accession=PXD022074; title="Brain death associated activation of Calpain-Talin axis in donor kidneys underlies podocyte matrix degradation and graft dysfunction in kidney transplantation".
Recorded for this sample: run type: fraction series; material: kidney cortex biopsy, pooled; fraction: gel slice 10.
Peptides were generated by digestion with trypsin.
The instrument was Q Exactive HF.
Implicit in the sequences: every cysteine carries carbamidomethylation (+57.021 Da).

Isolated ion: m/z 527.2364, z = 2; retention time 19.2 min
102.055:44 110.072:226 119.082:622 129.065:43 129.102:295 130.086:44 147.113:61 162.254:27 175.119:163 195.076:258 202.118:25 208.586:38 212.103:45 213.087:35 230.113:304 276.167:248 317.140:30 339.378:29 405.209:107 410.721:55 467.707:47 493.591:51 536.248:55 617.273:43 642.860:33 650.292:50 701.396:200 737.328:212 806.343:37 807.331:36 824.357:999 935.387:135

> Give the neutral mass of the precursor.
(m/z − 1.00728) × 2 = 1052.458 Da.

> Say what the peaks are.
- E immonium, 102.06
- y1, 175.12
- a2, 202.12
- b2-H2O, 212.10
- b2-NH3, 213.09
- b2, 230.11
- y2, 276.17
- y3, 405.21
- y8-H2O 2+, 467.71
- y4, 536.25
- y5, 650.29
- y6, 737.33
- y7-H2O, 806.34
- y7-NH3, 807.33
- y7, 824.36
- y8-NH3, 935.39

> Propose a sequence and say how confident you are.
TQSSNMETR
ID confidence: almost certain, 99%
Next best: none

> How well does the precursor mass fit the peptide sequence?
The theoretical m/z is 527.2351, which gives an error of +2.4 ppm.

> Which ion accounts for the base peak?
That peak, m/z 824.357, is y7: the last 7 residues (SSNMETR), charge 1+.

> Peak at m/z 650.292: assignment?
m/z 650.292 = y5; the last 5 residues (NMETR), charge 1+.